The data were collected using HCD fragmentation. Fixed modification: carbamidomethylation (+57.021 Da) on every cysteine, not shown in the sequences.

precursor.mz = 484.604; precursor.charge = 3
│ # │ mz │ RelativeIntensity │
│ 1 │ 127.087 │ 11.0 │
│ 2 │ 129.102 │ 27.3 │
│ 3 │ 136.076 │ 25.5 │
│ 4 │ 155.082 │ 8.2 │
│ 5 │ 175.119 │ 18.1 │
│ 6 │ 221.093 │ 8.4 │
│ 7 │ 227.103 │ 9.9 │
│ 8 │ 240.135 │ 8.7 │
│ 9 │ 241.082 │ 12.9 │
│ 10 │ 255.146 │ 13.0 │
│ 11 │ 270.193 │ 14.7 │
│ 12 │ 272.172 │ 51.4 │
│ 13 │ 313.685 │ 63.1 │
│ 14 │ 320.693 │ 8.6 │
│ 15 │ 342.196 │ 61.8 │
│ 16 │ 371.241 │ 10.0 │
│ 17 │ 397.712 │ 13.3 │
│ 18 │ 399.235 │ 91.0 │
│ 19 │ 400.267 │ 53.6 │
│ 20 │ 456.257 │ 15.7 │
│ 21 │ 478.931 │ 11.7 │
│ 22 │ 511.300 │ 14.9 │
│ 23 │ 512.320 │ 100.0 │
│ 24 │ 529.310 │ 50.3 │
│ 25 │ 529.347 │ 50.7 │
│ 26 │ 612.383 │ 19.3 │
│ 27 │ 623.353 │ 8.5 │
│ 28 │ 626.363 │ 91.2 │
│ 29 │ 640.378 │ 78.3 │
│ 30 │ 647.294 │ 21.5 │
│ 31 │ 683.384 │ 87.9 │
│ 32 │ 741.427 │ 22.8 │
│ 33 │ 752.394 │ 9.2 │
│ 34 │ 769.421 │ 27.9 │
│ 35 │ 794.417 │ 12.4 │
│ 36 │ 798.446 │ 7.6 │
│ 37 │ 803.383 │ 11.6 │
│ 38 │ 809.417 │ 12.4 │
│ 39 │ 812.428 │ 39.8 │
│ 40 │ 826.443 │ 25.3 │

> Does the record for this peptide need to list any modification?
None.

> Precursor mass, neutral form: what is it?
1450.790 Da. Working: subtract the proton mass 1.00728 from the m/z, then multiply by 3.

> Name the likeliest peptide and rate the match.
RLELQEGPEKPR [0.99]

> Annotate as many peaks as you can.
* 127.087 = b2-NH3++
* 155.082 = int. GP
* 175.119 = y1
* 227.103 = int. PE
* 255.146 = y2-NH3
* 270.193 = b2
* 272.172 = y2
* 313.685 = y5++
* 320.693 = b5++
* 342.196 = y6++
* 371.241 = a3
* 397.712 = y7-H2O++
* 399.235 = b3
* 400.267 = y3
* 478.931 = prec-NH3+++
* 511.300 = y4-H2O
* 512.320 = b4
* 529.310 = y4
* 612.383 = a5
* 623.353 = b5-NH3
* 626.363 = y5
* 640.378 = b5
* 683.384 = y6
* 741.427 = a6
* 752.394 = b6-NH3
* 769.421 = b6
* 794.417 = y7-H2O
* 798.446 = a7
* 809.417 = b7-NH3
* 812.428 = y7
* 826.443 = b7

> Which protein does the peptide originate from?
Docking protein 2 (DOK2, O60496), residues 40 to 51.

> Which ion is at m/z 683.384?
The ion y6 gives the peak at m/z 683.384; it corresponds to the last 6 residues (GPEKPR), charge 1+.

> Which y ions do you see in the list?
y1, y2, y3, y4, y5, y6 and y7.

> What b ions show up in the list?
b2, b3, b4, b5, b6 and b7.